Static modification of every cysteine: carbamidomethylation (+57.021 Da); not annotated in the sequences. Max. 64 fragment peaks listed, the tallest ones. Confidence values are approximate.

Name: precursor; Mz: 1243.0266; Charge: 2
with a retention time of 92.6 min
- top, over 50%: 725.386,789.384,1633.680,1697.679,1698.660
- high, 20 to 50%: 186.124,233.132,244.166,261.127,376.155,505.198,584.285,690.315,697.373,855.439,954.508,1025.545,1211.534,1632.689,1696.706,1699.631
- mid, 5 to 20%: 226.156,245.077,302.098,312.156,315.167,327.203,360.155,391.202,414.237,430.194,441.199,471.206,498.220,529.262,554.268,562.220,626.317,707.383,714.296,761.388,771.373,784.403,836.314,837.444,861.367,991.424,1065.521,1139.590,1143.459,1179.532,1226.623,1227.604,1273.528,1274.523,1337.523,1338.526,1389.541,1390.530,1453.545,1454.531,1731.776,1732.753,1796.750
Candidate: M(+15.99)LDEGKVPFDMSEEFCYM(+15.99)PK
Probability: 0.99
Not ruled out: nothing close
Modifications: oxidation on M1 and oxidation on M18
Precursor mass error: +1.2 ppm
Bonds covered: 12 of 19
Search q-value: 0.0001
Neutral mass: 2484.039 Da
Residues whose order the peaks leave open: M1-L2, P8-D10, M11-E14, P19-K20
Peak identities: 226.156 [y2-H2O], 233.132 [a2], 244.166 [y2], 261.127 [b2], 302.098 [internal-DEG], 312.156 [b3-CH4SO], 315.167 [internal-EGK], 327.203 [y3-CH4SO], 360.155 [internal-PFD], 376.155 [b3], 391.202 [y3], 414.237 [internal-EGKV], 430.194 [internal-DEGK], 441.199 [b4-CH4SO], 498.220 [b5-CH4SO], 505.198 [b4], 554.268 [y4], 562.220 [b5], 626.317 [b6-CH4SO], 690.315 [b6], 714.296 [y5], 725.386 [b7-CH4SO], 761.388 [a7], 771.373 [b7-H2O], 789.384 [b7], 861.367 [y6], 1273.528 [y10-CH4SO], 1274.523 [y10-CH4SO isotope], 1337.523 [y10], 1338.526 [y10 isotope]

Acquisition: The sample under study is from Bombyx mori. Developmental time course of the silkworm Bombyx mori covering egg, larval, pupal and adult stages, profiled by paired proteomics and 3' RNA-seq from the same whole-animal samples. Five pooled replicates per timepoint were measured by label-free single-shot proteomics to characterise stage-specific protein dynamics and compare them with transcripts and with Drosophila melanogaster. Proteolytic enzyme: trypsin. The spectra come from Orbitrap Exploris 480, and fragmentation was by HCD.